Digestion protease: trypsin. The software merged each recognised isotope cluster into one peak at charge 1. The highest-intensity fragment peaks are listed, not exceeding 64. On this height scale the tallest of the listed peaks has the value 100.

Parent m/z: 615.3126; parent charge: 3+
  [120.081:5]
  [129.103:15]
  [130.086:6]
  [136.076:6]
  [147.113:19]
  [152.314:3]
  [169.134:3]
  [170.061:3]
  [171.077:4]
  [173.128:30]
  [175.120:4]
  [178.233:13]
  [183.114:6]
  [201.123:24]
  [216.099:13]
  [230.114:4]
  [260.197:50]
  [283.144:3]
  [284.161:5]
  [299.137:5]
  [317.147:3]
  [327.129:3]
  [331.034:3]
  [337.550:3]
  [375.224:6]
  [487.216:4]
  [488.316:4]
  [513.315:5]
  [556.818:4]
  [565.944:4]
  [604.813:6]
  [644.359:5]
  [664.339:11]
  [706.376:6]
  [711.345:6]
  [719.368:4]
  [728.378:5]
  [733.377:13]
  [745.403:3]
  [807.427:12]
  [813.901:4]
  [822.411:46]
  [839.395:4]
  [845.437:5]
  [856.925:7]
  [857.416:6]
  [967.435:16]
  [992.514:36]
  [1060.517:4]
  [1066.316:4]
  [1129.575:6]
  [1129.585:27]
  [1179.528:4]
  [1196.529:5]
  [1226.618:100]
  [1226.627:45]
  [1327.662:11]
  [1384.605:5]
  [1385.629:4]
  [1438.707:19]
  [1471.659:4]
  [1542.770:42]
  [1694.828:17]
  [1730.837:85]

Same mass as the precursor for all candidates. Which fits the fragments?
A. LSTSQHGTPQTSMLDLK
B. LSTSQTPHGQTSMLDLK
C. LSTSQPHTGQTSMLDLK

The peptide is LSTSQTPHGQTSMLDLK (B).

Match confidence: 0.99
Identified fragments:
* 129.103 = y1-H2O
* 130.086 = y1-NH3
* 147.113 = y1
* 173.128 = a2
* 183.114 = b2-H2O
* 201.123 = b2
* 216.099 = SQ internal
* 230.114 = QT internal
* 260.197 = y2
* 284.161 = b3-H2O
* 299.137 = TSQ-H2O internal
* 317.147 = TSQ internal
* 375.224 = y3
* 488.316 = y4
* 604.813 = y11-H2O 2+
* 664.339 = y12 2+
* 706.376 = y6
* 719.368 = y13-H2O 2+
* 728.378 = y13 2+
* 807.427 = y7
* 813.901 = y15-NH3 2+
* 822.411 = y15 2+
* 856.925 = y16-H2O 2+
* 857.416 = y16-NH3 2+
* 992.514 = y9
* 1129.575 = y10
* 1226.618 = y11
* 1327.662 = y12
* 1438.707 = y13-NH3
* 1542.770 = y14
* 1730.837 = y16